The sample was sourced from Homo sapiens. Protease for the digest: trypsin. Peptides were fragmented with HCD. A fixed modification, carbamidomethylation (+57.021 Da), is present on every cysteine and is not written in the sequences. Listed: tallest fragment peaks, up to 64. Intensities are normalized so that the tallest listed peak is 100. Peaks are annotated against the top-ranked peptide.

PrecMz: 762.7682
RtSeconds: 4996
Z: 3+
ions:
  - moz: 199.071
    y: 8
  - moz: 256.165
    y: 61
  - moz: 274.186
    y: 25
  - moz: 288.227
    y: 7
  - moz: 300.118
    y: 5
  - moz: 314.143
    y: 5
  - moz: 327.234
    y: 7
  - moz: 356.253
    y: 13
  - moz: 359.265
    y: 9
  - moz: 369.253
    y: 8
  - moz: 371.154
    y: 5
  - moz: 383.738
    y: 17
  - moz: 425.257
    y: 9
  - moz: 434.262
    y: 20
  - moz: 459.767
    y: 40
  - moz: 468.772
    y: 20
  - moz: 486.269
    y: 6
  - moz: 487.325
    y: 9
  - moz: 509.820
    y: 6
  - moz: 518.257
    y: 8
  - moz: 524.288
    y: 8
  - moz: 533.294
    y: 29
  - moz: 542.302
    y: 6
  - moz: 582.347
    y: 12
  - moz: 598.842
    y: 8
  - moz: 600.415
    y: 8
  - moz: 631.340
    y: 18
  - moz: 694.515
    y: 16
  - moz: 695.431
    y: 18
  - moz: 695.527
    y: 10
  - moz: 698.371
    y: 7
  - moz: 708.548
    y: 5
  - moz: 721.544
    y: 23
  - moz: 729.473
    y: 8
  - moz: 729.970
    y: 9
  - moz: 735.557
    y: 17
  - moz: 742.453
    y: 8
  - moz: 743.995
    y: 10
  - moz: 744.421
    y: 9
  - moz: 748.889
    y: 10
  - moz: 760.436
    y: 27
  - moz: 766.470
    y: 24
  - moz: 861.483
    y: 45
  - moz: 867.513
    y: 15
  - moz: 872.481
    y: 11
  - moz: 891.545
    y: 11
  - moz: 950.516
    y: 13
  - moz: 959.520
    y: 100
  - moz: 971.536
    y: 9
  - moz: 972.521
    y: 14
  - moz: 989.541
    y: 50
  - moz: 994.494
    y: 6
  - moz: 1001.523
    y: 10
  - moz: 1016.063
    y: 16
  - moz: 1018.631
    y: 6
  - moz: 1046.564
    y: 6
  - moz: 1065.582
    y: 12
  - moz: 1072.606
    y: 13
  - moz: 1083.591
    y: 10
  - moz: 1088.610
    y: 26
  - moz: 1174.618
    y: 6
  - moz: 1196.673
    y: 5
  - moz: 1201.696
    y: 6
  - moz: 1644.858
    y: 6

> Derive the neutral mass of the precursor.
2285.283 Da, found by subtracting 1.00728 from the m/z and multiplying the difference by 3.

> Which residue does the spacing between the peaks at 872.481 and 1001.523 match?
The gap comes to 129.042. The residue that fits is glutamate (E), residue mass 129.043.

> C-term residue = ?
Arginine, symbol R.

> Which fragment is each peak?
274.186 (y2 +VR), 518.257 (y4 +ED), 631.340 (y5 +L), 744.421 (y6 +I), 872.481 (y7 +Q), 1001.523 (y8 +E), 698.371 (y12++), 959.520 (y17++), 1016.063 (y18++ +L), 1072.606 (y19++ +L), 256.165 (b2 +[Carbamyl]-VL), 891.545 (b8), 950.516 (y17-H2O++)

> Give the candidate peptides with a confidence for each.
[Carbamyl]-VLLPTRPAPPTVEQILEDVR (0.99)